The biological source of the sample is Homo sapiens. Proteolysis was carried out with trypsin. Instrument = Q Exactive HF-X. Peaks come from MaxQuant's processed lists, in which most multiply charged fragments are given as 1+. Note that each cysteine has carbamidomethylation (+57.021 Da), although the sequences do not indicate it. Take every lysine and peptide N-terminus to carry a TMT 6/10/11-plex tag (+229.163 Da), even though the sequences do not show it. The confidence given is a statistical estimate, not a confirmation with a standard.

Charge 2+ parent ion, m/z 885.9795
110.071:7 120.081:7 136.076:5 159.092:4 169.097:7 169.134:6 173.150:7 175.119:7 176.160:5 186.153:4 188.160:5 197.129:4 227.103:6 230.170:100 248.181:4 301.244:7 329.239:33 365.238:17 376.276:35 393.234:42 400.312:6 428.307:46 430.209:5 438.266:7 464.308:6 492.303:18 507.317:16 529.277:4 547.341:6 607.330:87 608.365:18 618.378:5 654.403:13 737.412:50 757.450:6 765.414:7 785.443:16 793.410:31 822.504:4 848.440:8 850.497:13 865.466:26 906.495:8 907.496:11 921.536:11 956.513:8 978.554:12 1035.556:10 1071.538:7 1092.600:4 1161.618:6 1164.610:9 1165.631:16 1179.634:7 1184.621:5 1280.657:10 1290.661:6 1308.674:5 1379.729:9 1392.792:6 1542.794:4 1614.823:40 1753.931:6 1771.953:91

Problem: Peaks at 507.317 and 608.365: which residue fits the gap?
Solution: A gap of 101.048 fits threonine (T), residue mass 101.048.

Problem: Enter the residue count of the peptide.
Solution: It contains 10 residues.

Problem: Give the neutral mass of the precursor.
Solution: By the relation M = (m/z − 1.00728) × 2, M is 1769.944 Da.

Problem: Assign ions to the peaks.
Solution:
230.17	whole tag
607.33	b3
737.41	y4
393.23	b1
376.28	y1
793.41	b4
865.47	y5
608.37	y3
492.30	b2
365.24	a1
507.32	y2
978.55	y6
906.50	b5
848.44	y5-NH3
765.41	a4
464.31	a2
136.08	Y immonium
159.09	W immonium

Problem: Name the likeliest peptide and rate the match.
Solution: YVDWIQETMK
Posterior probability: 99%

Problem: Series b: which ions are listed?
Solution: b1, b2, b3, b4 and b5.

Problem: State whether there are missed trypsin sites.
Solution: Zero.